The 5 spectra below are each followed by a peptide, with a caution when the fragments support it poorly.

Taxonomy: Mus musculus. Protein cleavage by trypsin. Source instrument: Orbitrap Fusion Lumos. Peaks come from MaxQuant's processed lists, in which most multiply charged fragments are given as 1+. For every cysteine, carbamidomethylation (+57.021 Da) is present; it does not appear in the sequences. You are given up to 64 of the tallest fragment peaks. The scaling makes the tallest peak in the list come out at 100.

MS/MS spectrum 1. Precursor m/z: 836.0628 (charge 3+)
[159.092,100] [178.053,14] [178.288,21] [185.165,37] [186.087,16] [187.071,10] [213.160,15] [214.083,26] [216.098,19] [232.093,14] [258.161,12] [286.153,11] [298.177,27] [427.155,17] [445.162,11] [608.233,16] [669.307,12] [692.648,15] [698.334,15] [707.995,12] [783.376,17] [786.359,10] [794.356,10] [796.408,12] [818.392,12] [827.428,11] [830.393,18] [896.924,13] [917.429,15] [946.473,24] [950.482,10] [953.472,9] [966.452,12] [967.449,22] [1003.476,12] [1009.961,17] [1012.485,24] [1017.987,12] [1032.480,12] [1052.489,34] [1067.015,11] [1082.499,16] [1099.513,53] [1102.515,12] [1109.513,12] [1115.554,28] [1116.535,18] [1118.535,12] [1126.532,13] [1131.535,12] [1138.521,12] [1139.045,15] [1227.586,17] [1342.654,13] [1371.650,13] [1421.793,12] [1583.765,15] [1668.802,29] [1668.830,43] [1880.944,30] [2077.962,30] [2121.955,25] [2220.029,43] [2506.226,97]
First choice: unknown

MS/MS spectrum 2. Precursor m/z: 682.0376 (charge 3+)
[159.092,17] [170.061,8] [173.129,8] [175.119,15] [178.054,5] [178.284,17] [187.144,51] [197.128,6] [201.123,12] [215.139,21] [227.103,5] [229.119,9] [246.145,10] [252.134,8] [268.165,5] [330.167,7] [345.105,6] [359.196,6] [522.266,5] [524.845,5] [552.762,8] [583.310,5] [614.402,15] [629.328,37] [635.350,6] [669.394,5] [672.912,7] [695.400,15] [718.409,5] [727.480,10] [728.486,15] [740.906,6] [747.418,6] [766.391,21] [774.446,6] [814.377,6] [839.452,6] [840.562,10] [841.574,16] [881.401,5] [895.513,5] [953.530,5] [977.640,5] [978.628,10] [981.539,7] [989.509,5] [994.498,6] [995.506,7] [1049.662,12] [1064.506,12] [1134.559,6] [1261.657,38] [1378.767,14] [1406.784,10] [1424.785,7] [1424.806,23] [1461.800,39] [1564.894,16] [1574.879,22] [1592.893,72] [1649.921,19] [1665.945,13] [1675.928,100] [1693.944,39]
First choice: no reliable match

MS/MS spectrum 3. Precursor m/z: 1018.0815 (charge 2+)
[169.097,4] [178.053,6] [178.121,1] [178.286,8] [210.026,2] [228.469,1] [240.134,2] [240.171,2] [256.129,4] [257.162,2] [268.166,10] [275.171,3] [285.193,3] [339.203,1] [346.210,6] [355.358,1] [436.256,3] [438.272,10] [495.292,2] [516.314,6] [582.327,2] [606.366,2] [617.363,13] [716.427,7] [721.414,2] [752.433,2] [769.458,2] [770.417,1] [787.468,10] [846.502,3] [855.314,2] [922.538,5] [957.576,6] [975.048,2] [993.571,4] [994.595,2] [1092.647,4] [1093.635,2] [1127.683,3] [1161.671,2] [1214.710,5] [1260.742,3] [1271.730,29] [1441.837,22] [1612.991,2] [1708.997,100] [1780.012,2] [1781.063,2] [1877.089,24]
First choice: no peptide assigned

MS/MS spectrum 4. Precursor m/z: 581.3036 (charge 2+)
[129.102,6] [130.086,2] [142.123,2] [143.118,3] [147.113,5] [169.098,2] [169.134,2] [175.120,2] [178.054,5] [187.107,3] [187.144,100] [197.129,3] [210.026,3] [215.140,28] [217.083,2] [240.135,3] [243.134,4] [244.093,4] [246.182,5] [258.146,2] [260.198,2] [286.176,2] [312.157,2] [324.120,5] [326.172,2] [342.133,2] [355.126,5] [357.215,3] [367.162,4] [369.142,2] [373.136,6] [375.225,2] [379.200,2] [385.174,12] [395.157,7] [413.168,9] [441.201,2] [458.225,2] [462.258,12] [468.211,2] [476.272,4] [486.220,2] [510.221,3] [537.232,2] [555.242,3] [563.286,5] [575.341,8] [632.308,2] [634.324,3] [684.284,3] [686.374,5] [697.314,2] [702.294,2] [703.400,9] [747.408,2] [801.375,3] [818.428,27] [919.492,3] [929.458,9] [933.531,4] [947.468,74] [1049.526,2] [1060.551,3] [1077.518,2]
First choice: TLEDQLSEVK (prob. 99%)
Formula: C49H84N12O20 | Precursor mass error: +0.1 ppm | Bonds covered: 9 of 9 | Order taken from the database: none
Fragment ions:
[129.102,6] [y1-H2O] [130.086,2] [y1-NH3] [142.123,2] [unassigned] [143.118,3] [unassigned] [147.113,5] [y1] [169.098,2] [unassigned] [169.134,2] [unassigned] [175.120,2] [unassigned] [178.054,5] [unassigned] [187.107,3] [unassigned] [187.144,100] [a2] [197.129,3] [b2-H2O] [210.026,3] [unassigned] [215.140,28] [b2] [217.083,2] [SE internal] [240.135,3] [unassigned] [243.134,4] [LE internal] [244.093,4] [DQ internal] [246.182,5] [y2] [258.146,2] [unassigned] [260.198,2] [unassigned] [286.176,2] [unassigned] [312.157,2] [unassigned] [324.120,5] [unassigned] [326.172,2] [b3-H2O] [342.133,2] [unassigned] [355.126,5] [EDQ-H2O internal] [357.215,3] [y3-H2O] [367.162,4] [unassigned] [369.142,2] [unassigned] [373.136,6] [EDQ internal] [375.225,2] [y3] [379.200,2] [unassigned] [385.174,12] [unassigned] [395.157,7] [unassigned] [413.168,9] [unassigned] [441.201,2] [b4-H2O] [458.225,2] [QLSE internal] [462.258,12] [y4] [468.211,2] [unassigned] [476.272,4] [unassigned] [486.220,2] [LEDQ internal] [510.221,3] [unassigned] [537.232,2] [unassigned] [555.242,3] [unassigned] [563.286,5] [unassigned] [575.341,8] [y5] [632.308,2] [unassigned] [634.324,3] [unassigned] [684.284,3] [unassigned] [686.374,5] [y6-NH3] [697.314,2] [unassigned] [702.294,2] [unassigned] [703.400,9] [y6] [747.408,2] [unassigned] [801.375,3] [unassigned] [818.428,27] [y7] [919.492,3] [unassigned] [929.458,9] [y8-H2O] [933.531,4] [unassigned] [947.468,74] [y8] [1049.526,2] [unassigned] [1060.551,3] [y9] [1077.518,2] [unassigned]

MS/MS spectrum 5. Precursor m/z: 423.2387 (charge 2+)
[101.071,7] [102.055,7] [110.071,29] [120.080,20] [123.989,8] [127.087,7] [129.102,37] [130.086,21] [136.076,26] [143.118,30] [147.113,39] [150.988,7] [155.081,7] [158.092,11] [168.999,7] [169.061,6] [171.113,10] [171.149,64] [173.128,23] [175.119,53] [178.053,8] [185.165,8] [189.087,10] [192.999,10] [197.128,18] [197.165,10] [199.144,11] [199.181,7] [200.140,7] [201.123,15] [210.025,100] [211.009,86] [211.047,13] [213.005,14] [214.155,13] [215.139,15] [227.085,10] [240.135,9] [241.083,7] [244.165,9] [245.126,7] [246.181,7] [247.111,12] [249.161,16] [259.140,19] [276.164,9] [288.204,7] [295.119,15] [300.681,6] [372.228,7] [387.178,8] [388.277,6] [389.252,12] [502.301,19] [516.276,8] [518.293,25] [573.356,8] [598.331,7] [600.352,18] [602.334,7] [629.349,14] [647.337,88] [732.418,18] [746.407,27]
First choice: VVEELTR (prob. 95%)
Formula: C36H64N10O13 | Precursor mass error: -3.1 ppm | Bonds covered: 6 of 6 | Order taken from the database: none
Fragment ions:
[101.071,7] [unassigned] [102.055,7] [E immonium] [110.071,29] [unassigned] [120.080,20] [unassigned] [123.989,8] [unassigned] [127.087,7] [unassigned] [129.102,37] [unassigned] [130.086,21] [unassigned] [136.076,26] [unassigned] [143.118,30] [unassigned] [147.113,39] [unassigned] [150.988,7] [unassigned] [155.081,7] [unassigned] [158.092,11] [y1-NH3] [168.999,7] [unassigned] [169.061,6] [unassigned] [171.113,10] [unassigned] [171.149,64] [a2] [173.128,23] [unassigned] [175.119,53] [y1] [178.053,8] [unassigned] [185.165,8] [unassigned] [189.087,10] [unassigned] [192.999,10] [unassigned] [197.128,18] [unassigned] [197.165,10] [unassigned] [199.144,11] [b2] [199.181,7] [unassigned] [200.140,7] [unassigned] [201.123,15] [unassigned] [210.025,100] [unassigned] [211.009,86] [unassigned] [211.047,13] [unassigned] [213.005,14] [unassigned] [214.155,13] [unassigned] [215.139,15] [unassigned] [227.085,10] [unassigned] [240.135,9] [unassigned] [241.083,7] [unassigned] [244.165,9] [unassigned] [245.126,7] [unassigned] [246.181,7] [unassigned] [247.111,12] [unassigned] [249.161,16] [unassigned] [259.140,19] [y2-NH3] [276.164,9] [y2] [288.204,7] [unassigned] [295.119,15] [unassigned] [300.681,6] [unassigned] [372.228,7] [y3-NH3] [387.178,8] [unassigned] [388.277,6] [unassigned] [389.252,12] [y3] [502.301,19] [unassigned] [516.276,8] [unassigned] [518.293,25] [y4] [573.356,8] [unassigned] [598.331,7] [unassigned] [600.352,18] [unassigned] [602.334,7] [unassigned] [629.349,14] [unassigned] [647.337,88] [y5] [732.418,18] [unassigned] [746.407,27] [y6]